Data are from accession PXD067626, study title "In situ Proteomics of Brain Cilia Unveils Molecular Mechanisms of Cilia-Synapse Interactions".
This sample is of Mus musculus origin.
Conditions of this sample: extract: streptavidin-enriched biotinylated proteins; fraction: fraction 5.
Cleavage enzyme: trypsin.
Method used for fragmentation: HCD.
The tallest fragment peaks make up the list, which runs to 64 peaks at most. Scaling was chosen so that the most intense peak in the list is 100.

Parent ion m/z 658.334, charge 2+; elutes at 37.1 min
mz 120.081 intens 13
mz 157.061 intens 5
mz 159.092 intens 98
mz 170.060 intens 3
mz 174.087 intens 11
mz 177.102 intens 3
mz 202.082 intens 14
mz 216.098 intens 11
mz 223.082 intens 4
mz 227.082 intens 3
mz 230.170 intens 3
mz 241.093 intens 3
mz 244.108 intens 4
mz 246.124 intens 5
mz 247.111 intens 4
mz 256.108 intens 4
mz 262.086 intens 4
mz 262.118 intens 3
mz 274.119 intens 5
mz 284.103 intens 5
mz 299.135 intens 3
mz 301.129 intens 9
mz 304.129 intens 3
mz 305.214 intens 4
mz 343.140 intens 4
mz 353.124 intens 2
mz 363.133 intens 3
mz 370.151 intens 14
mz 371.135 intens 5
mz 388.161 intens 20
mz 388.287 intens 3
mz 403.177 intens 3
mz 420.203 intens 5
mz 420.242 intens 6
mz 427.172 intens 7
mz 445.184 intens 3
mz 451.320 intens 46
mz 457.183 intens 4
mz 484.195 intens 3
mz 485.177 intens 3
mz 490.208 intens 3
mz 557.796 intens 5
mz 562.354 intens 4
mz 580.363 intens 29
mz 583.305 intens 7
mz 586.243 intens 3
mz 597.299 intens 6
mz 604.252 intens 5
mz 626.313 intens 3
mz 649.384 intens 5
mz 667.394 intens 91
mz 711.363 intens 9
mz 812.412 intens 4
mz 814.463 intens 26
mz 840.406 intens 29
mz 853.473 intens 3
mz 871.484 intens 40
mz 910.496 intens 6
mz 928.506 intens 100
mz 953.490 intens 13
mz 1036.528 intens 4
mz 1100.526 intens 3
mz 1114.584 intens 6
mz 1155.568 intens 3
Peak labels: [(120.081, "Imm-F"), (159.092, "Imm-W"), (174.087, "a_2+"), (202.082, "b_2+"), (244.108, "int WG"), (246.124, "int SW-CO"), (256.108, "int SW-H2O"), (262.118, "int GGF"), (274.119, "int SW"), (301.129, "int WGG"), (305.214, "cleaved tag"), (370.151, "b_3-H2O+"), (371.135, "b_3-NH3+"), (388.161, "b_3+"), (427.172, "b_4-H2O+"), (445.184, "b_4+"), (451.320, "y_1+"), (484.195, "b_5-H2O+"), (485.177, "b_5-NH3+"), (557.796, "y_7++"), (562.354, "y_2-H2O+"), (580.363, "y_2+"), (649.384, "y_3-H2O+"), (667.394, "y_3+"), (814.463, "y_4+"), (853.473, "y_5-H2O+"), (871.484, "y_5+"), (910.496, "y_6-H2O+"), (928.506, "y_6+"), (1114.584, "y_7+")]
Best hit: NSWGGFSEK(tmtpro)
Posterior probability: 0.99
PTMs: a TMTpro tag on K9 | Molecular formula: C53[13C]7H87N13[15N]2O18 | Explained intensity: 77% | Backbone bonds with an ion: 7 of 8 | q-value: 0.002 | Residues the ladder does not order: N1-S2